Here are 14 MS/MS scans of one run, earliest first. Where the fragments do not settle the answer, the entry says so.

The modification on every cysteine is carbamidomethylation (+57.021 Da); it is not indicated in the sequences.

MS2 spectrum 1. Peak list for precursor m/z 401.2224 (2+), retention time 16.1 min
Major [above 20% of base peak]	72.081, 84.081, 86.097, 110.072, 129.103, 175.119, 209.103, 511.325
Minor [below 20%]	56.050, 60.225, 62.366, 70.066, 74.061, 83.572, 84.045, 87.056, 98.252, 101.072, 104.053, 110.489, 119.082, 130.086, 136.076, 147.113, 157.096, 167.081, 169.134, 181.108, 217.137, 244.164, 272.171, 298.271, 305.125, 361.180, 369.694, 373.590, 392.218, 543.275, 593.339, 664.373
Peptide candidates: no confident match
Measured neutral mass: 800.430 Da

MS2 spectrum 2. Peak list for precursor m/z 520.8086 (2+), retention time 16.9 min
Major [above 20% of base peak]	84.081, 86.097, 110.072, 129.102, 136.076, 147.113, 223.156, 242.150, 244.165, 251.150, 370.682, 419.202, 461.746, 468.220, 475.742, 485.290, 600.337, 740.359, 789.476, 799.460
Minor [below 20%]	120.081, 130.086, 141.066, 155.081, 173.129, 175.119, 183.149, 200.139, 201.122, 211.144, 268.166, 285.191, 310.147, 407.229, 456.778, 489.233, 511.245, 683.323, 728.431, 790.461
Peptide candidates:
1) AGLAKPDQLK [confident, 98%]
Mods: none
Elemental formula: C46H81N13O14
Measured neutral mass: 1039.603 Da
Residues whose order the peaks leave open: P6-L9
Peak identities: {"y1": 147.11, "y5": 600.34, "y6": 728.43, "y7": 799.46, "y8^2": 456.78, "y9^2": 485.29, "b3": 242.15, "y1-H2O": 129.10, "y1-NH3": 130.09, "Imm-K-NH3": 84.08, "Imm-L/I": 86.10}

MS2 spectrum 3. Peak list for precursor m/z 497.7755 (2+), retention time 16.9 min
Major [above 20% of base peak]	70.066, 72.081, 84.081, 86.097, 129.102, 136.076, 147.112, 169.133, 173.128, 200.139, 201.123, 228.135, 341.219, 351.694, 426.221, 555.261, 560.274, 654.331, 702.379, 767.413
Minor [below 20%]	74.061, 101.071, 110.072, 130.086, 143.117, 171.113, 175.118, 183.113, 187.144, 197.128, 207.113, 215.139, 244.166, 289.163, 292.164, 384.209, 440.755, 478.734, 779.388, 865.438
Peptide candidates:
1) NLLVEHGGR [confident, 99%]
Mods: none
Elemental formula: C42H71N15O13
Measured neutral mass: 993.536 Da
Residues whose order the peaks leave open: none
Peak identities: {"y1": 175.12, "y3": 289.16, "y4": 426.22, "y5": 555.26, "y6": 654.33, "y7": 767.41, "y7^2": 384.21, "y8^2": 440.76, "b2": 228.14, "b3": 341.22, "a2": 200.14, "Imm-V": 72.08, "Imm-L/I": 86.10, "Imm-H": 110.07}

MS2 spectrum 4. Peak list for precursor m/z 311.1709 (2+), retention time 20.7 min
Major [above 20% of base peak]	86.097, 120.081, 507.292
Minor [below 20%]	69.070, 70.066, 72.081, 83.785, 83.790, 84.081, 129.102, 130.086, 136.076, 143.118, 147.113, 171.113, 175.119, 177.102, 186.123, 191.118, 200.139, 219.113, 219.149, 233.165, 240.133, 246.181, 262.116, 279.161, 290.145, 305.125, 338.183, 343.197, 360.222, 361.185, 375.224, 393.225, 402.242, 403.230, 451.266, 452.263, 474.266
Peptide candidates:
1) FGGVGGK [tentative, 60%]
Measured neutral mass: 620.327 Da
Peak identities: {"y1": 147.11, "y4": 360.22, "y6": 474.27, "b3": 262.12, "b4": 361.19, "y1-H2O": 129.10, "y1-NH3": 130.09, "y2-H2O": 186.12, "y4-NH3": 343.20, "a2": 177.10, "Imm-V": 72.08, "Imm-K-NH3": 84.08, "Imm-F": 120.08}

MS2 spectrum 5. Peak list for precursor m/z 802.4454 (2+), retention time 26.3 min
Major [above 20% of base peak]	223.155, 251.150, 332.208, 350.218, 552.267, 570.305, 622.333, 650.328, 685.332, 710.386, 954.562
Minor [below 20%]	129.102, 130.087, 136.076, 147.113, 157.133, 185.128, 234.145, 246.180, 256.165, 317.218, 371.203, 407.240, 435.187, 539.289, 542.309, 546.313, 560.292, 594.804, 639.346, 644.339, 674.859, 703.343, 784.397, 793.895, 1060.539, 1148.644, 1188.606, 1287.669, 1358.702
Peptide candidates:
1) ALAAEGHPLAEQVAVK [confident, 99%]
Mods: none
Elemental formula: C71H118N20O22
Measured neutral mass: 1602.876 Da
Residues whose order the peaks leave open: A1-L2, P8-E11
Peak identities: {"y1": 147.11, "y2": 246.18, "y3": 317.22, "y9": 954.56, "y10^2": 546.31, "y11": 1148.64, "y12^2": 639.35, "y13^2": 674.86, "y14^2": 710.39, "b2": 185.13, "b3": 256.17, "b7": 650.33, "b11": 1060.54, "b12": 1188.61, "b12^2": 594.80, "b13": 1287.67, "b13^2": 644.34, "b14": 1358.70, "y1-H2O": 129.10, "y1-NH3": 130.09, "a2": 157.13, "a7": 622.33}

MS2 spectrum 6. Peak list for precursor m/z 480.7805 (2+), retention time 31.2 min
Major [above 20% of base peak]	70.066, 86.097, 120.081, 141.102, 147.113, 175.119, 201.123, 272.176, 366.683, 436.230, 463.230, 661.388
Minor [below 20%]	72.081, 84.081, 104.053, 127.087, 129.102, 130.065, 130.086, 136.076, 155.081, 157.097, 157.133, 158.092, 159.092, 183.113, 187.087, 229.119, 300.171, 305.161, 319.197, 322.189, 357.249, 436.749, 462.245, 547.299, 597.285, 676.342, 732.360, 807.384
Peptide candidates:
1) LWTQLTAK [fairly confident, 90%]
Mods: none
Elemental formula: C45H73N11O12
Measured neutral mass: 959.546 Da
Residues whose order the peaks leave open: L1-W2, T3-L5, T6-A7
Peak identities: {"y1": 147.11, "y3": 319.20, "y6": 661.39, "b2": 300.17, "y1-H2O": 129.10, "y1-NH3": 130.09, "y2-NH3": 201.12, "y6-H2O^2": 322.19, "a2": 272.18, "Imm-K-NH3": 84.08, "Imm-L/I": 86.10, "Imm-W": 159.09}

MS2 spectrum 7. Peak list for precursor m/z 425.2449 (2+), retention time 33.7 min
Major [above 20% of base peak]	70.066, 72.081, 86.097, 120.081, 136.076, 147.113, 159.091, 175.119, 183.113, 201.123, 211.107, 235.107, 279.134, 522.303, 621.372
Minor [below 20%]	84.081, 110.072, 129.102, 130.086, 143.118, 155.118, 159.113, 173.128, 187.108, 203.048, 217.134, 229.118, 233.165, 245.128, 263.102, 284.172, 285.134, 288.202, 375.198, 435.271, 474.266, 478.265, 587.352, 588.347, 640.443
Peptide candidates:
1) EVVSFIR [fairly confident, 90%]
Mods: none
Elemental formula: C39H64N10O11
Measured neutral mass: 848.475 Da
Residues whose order the peaks leave open: E1-V2
Peak identities: {"y1": 175.12, "y2": 288.20, "y3": 435.27, "y4": 522.30, "y5": 621.37, "b2": 229.12, "b2-H2O": 211.11, "a2": 201.12, "int. VS-CO": 159.11, "int. VS": 187.11, "int. SF": 235.11, "Imm-V": 72.08, "Imm-L/I": 86.10, "Imm-F": 120.08}

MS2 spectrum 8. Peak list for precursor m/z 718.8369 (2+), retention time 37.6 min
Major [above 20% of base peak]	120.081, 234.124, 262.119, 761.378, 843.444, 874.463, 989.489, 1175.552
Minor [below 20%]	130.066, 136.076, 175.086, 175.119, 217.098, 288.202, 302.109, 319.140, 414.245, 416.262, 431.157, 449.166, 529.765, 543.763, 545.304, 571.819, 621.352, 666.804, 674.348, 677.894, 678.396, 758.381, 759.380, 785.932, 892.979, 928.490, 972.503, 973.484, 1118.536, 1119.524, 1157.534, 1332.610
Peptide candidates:
1) NFGEDLSEEQLR [confident, 99%]
Mods: none
Elemental formula: C60H93N17O24
Measured neutral mass: 1435.659 Da
Residues whose order the peaks leave open: N1-F2
Peak identities: {"y1": 175.12, "y2": 288.20, "y3": 416.26, "y4": 545.30, "y5": 674.35, "y6": 761.38, "y7": 874.46, "y8": 989.49, "y9": 1118.54, "y10": 1175.55, "b2": 262.12, "b3": 319.14, "y10-H2O": 1157.53, "b4-NH3": 431.16, "a2": 234.12, "int. FGED": 449.17, "Imm-F": 120.08}

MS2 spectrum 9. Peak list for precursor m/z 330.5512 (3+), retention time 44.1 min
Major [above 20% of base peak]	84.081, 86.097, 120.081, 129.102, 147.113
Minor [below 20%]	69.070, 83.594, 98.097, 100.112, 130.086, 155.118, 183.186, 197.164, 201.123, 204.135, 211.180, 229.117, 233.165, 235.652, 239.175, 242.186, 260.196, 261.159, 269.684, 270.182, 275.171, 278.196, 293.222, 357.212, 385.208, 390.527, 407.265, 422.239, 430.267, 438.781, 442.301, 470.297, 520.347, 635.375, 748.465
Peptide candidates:
1) IKLDIFIK [confident, 99%]
Mods: none
Elemental formula: C49H84N10O11
Measured neutral mass: 988.632 Da
Residues whose order the peaks leave open: none
Peak identities: {"y1": 147.11, "y2": 260.20, "y3": 407.27, "y3^2": 204.14, "y4": 520.35, "y5": 635.38, "y6": 748.47, "y7^2": 438.78, "b2": 242.19, "b4": 470.30, "b4^2": 235.65, "y1-H2O": 129.10, "y1-NH3": 130.09, "y7-NH3^2": 430.27, "b6-NH3^2": 357.21, "a4": 442.30, "int. LD-CO": 201.12, "int. LD": 229.12, "int. IF-CO": 233.17, "int. IF": 261.16, "Imm-K-NH3": 84.08, "Imm-L/I": 86.10, "Imm-F": 120.08}

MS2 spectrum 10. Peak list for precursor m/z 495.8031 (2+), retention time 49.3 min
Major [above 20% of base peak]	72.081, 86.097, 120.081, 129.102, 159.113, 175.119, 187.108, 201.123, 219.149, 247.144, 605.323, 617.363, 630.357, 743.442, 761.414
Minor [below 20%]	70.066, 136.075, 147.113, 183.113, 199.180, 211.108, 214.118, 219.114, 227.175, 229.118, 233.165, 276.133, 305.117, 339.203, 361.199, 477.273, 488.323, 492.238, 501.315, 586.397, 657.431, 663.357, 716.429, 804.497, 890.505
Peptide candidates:
1) KGTSKQLTK [doubtful, 30%]
2) VSFIRRGR [doubtful, 5%]
Different peptides fit this precursor.
Measured neutral mass: 989.592 Da
Peak identities (first sequence): {"y1": 147.11, "b6": 630.36, "b7": 743.44, "y1-H2O": 129.10, "Imm-L/I": 86.10}

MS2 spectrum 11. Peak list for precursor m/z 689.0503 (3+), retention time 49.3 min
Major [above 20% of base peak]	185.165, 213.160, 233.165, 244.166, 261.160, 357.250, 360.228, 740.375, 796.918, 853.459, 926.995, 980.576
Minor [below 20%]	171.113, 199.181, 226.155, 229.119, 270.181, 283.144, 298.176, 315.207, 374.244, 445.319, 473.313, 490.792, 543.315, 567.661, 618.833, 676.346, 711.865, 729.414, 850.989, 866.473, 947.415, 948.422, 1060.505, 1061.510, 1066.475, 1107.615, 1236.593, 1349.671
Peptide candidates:
1) VLFLLGADEGAIHKEDLPK [confident, 99%]
Mods: none
Elemental formula: C95H153N23O28
Measured neutral mass: 2064.129 Da
Residues whose order the peaks leave open: V1-L2, G10-I12, K14-D16, P18-K19
Peak identities: {"y2": 244.17, "y3": 357.25, "y6": 729.41, "y7": 866.47, "y10": 1107.62, "y11^2": 618.83, "y12^2": 676.35, "y13^2": 711.87, "y14^2": 740.38, "y15^2": 796.92, "y16^2": 853.46, "y17^2": 927.00, "b2": 213.16, "b3": 360.23, "b4": 473.31, "y2-H2O": 226.16, "a2": 185.17, "a4": 445.32, "int. LG": 171.11, "int. DL": 229.12, "int. LF-CO": 233.17, "int. LF": 261.16, "int. LFL": 374.24}

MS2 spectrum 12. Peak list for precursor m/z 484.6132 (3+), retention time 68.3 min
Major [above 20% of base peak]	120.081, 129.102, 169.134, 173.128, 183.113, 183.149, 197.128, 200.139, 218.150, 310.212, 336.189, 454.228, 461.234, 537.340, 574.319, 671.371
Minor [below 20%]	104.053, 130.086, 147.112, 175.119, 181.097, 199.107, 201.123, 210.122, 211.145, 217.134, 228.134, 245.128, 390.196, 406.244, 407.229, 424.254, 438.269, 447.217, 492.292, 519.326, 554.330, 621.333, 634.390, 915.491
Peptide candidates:
1) QVPVLPFPLAGDAK [confident, 99%]
Mods: none
Elemental formula: C69H110N16O18
Measured neutral mass: 1450.818 Da
Residues whose order the peaks leave open: Q1-V2, P3-V4, G11-D12
Peak identities: {"y1": 147.11, "y2": 218.15, "y4": 390.20, "y5": 461.23, "y6": 574.32, "y7": 671.37, "y7^2": 336.19, "y9": 915.49, "b2": 228.13, "b4": 424.25, "b5": 537.34, "b6": 634.39, "y1-H2O": 129.10, "y1-NH3": 130.09, "y2-NH3": 201.12, "b2-H2O": 210.12, "b4-H2O": 406.24, "b4-NH3": 407.23, "b5-H2O": 519.33, "a2": 200.14, "int. VP-CO": 169.13, "int. LP-CO": 183.15, "int. VP": 197.13, "int. LP": 211.15, "int. PF-CO": 217.13, "int. PF": 245.13, "int. PVL": 310.21, "int. PLAGD": 454.23, "int. PVLPF": 554.33, "Imm-F": 120.08}

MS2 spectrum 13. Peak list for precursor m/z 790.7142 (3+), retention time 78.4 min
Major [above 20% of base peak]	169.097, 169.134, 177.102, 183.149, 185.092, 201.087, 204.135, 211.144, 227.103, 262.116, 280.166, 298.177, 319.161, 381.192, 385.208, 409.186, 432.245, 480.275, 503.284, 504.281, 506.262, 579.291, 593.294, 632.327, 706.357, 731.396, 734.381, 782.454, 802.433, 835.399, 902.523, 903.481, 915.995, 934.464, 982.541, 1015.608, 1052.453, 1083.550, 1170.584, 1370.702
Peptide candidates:
1) ELHEEEVADLAEAVEMATLDR [fairly confident, 90%]
Mods: none
Elemental formula: C99H160N26O39S
Measured neutral mass: 2369.121 Da
Residues whose order the peaks leave open: E1-D9, L10-A13, M16-A17, T18-R21
Peak identities: {"y4": 504.28, "y6": 706.36, "y7": 835.40, "y8": 934.46, "b9": 1052.45}
Looks chimeric with: LPSISPFFVSPFDK, charge 2, m/z 790.92; its peaks: b2 211.14, b3 298.18, y4 506.26, y5 593.29, y9 1083.55, y10 1170.58, y12 1370.70

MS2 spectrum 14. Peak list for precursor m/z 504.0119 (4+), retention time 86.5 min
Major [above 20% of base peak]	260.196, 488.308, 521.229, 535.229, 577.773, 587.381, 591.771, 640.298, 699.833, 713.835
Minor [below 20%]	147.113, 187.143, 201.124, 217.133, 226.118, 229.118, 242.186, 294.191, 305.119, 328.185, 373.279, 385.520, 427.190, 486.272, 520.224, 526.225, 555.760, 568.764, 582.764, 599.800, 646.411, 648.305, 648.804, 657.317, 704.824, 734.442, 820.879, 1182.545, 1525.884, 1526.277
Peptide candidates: no peptide assigned
Measured neutral mass: 2012.018 Da

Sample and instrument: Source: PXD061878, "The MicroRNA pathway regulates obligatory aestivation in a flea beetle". Organism of origin: Psylliodes chrysocephalus. Proteolysis: trypsin. Fragmentation: HCD; instrument: Q Exactive.